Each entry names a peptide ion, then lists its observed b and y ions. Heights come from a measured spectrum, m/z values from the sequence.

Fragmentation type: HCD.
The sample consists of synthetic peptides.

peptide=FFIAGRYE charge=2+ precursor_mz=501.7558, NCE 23
> 295.14 669 = b2;
> 354.69 120 = y6 2+;
> 408.23 150 = b3;
> 428.22 40 = y7 2+;
> 479.27 50 = b4;
> 524.25 280 = y4;
> 595.28 699 = y5;
> 708.37 999 = y6;
> 855.45 90 = b7

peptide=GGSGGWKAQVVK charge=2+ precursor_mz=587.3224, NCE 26
> 115.05 10 = b2;
> 147.11 769 = y1;
> 202.08 60 = b3;
> 246.18 669 = y2;
> 259.10 20 = b4;
> 316.13 60 = b5;
> 345.25 180 = y3;
> 415.20 170 = b9 2+;
> 458.27 120 = y8 2+;
> 464.74 300 = b10 2+;
> 473.31 60 = y4;
> 486.78 370 = y9 2+;
> 502.20 180 = b6;
> 514.27 70 = b11 2+;
> 530.30 599 = y10 2+;
> 544.35 390 = y5;
> 558.81 140 = y11 2+;
> 630.30 120 = b7;
> 672.44 390 = y6;
> 701.34 140 = b8;
> 829.40 410 = b9;
> 858.52 170 = y7;
> 915.54 120 = y8;
> 928.46 999 = b10;
> 972.56 100 = y9;
> 1027.53 669 = b11

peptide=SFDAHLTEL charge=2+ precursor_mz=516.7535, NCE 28
> 132.10 789 = y1;
> 235.11 470 = b2;
> 261.14 80 = y2;
> 350.13 100 = b3;
> 362.19 40 = y3;
> 386.68 30 = b7 2+;
> 451.21 40 = b8 2+;
> 473.24 40 = y8 2+;
> 475.28 20 = y4;
> 558.23 250 = b5;
> 612.34 100 = y5;
> 671.31 320 = b6;
> 683.37 140 = y6;
> 772.36 420 = b7;
> 798.40 999 = y7;
> 901.41 599 = b8;
> 945.47 80 = y8